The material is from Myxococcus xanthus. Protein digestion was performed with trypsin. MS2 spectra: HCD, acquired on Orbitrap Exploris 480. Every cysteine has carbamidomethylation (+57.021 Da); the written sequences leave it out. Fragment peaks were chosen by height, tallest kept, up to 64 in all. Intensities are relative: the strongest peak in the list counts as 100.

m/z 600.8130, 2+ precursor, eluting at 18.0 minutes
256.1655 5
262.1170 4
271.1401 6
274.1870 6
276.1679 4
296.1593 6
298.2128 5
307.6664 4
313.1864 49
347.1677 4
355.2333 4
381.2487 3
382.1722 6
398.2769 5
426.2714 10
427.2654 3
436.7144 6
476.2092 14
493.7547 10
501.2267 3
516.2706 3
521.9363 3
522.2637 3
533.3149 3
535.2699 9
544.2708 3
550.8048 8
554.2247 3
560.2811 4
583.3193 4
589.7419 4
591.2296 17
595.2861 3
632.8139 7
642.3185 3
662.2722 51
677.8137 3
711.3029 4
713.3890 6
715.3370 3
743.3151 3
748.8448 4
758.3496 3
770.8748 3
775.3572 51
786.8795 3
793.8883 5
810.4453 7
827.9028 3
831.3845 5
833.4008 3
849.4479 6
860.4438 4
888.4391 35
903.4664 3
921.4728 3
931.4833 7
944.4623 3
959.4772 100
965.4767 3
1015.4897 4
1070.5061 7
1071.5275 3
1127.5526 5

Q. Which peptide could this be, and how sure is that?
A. LQALLADEDGR 99%

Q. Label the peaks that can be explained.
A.
y3: 347.17
y4: 476.21
y5: 591.23
y6: 662.27
y7: 775.36
y8: 888.44
y9: 959.48
y10^2: 544.27
b3: 313.19
b4: 426.27
y10-NH3: 1070.51
y10-H2O^2: 535.27
b3-NH3: 296.16
a4: 398.28
internal ALL: 298.21

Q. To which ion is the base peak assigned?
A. You are looking at y9 at m/z 959.4772, which corresponds to the last 9 residues (ALLADEDGR), charge 1+.